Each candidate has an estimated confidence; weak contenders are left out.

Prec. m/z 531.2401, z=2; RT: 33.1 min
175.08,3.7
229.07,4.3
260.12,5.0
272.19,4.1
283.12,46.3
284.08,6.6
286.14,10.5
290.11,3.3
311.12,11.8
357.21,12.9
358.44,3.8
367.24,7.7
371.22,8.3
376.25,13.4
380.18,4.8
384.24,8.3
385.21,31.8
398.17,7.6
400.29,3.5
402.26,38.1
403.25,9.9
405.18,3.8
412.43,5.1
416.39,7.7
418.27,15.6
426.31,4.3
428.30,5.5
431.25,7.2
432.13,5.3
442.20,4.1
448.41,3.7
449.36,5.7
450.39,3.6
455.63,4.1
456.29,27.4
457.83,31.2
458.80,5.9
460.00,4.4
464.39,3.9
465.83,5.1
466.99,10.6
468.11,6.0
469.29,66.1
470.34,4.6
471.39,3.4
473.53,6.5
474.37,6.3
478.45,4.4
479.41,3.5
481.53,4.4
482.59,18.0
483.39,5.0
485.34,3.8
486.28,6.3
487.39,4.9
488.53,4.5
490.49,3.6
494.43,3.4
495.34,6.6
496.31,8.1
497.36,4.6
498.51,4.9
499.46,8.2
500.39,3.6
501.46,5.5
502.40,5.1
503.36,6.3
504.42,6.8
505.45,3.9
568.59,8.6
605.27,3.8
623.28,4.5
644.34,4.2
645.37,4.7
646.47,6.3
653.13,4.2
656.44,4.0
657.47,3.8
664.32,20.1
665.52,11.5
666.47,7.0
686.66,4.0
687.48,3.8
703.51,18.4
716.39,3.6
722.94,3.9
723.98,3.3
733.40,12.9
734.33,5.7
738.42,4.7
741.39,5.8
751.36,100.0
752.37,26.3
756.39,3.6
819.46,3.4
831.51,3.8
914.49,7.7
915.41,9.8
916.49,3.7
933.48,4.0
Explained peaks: 751.36 y6; 283.12 a2; 457.83 y7²⁺; 752.37 y6+i; 664.32 y5; 418.27 y3; 376.25 y6²⁺; 733.40 y6-H2O; 311.12 b2; 665.52 y5+i; 915.41 b7; 914.49 y7; 398.17 b3; 380.18 b3-H2O; 644.34 b5; 916.49 b7+i; 400.29 y3-H2O
Possible sequences:
  FYSMDRDK	0.99
Chemical formula: C46H68N12O15S | Precursor mass error: +0.8 ppm | Intensity explained: 35% | Bonds covered: 5 of 7 | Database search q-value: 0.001 | Organism: Mesomycoplasma hyopneumoniae | Neutral mass: 1060.466 Da | Order not shown by the fragments: M4-D5, R6-D7

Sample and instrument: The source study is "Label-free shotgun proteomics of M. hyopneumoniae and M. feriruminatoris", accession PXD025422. Organisms in this study: Mesomycoplasma hyopneumoniae 232 and Mycoplasma feriruminatoris. Experimental condition: strain: 232; material: cells; medium: Hayflick medium without glucose with 0.5% sodium pyruvate; time: 48 h growth. Peptides were produced with trypsin as the protease. Recorded with CID fragmentation (instrument: LTQ Orbitrap Velos). The fragment scans are low resolution (about ±0.5 m/z).